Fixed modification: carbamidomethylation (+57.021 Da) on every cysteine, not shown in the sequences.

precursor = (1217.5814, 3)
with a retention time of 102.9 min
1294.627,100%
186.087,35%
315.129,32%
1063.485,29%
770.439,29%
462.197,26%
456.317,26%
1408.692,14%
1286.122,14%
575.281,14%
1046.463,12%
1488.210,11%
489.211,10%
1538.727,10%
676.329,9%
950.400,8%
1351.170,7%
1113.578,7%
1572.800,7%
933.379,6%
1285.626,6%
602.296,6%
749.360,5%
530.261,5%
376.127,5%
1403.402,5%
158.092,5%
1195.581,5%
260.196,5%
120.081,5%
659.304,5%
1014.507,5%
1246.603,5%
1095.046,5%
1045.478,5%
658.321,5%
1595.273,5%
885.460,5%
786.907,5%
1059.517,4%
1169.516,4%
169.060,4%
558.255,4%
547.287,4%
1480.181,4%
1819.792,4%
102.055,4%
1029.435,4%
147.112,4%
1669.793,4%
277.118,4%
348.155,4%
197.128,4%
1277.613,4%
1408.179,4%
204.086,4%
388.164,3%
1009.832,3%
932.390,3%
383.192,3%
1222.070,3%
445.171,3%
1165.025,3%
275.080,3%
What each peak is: {"y1": 147.112, "y2": 260.196, "y4": 456.317, "y7": 770.439, "y8": 885.460, "y9": 1014.507, "y10": 1113.578, "y14": 1572.800, "y14++": 786.907, "y19++": 1059.517, "y20++": 1095.046, "y22++": 1195.581, "y24++": 1294.627, "y25++": 1351.170, "y26++": 1408.179, "y27++": 1488.210, "y28++": 1538.727, "y29++": 1595.273, "b2": 186.087, "b3": 315.129, "b4": 462.197, "b5": 575.281, "b6": 676.329, "b8": 950.400, "b9": 1063.485, "y24-H2O++": 1285.626, "y24-NH3++": 1286.122, "b2-NH3": 169.060, "b4-NH3": 445.171, "b5-NH3": 558.255, "b6-H2O": 658.321, "b6-NH3": 659.304, "b8-H2O": 932.390, "b8-NH3": 933.379, "b9-H2O": 1045.478, "b9-NH3": 1046.463, "a2": 158.092, "a5": 547.287, "internal-PV": 197.128, "internal-CN": 275.080, "internal-EF": 277.118, "internal-AEF": 348.155, "internal-TCN": 376.127, "internal-CNI": 388.164, "internal-LTCN": 489.211, "imm(E)": 102.055, "imm(F)": 120.081}
Hits:
#1 NAEFLTCNIPTSNASNNMVTTEKVEN(+0.98)GQEPVIK [99%]
Elemental formula: C153H248N42O57S2; Bond coverage: 19 of 32; Protein: Double-stranded RNA-specific adenosine deaminase (ADAR, P55265)

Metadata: organism=Homo sapiens. Recorded for this sample: method: strong cation exchange fractionation; extract: strong cation exchange peptide fraction; fraction: SCX fraction 4. The digestion used trypsin. Precursors were fragmented using HCD.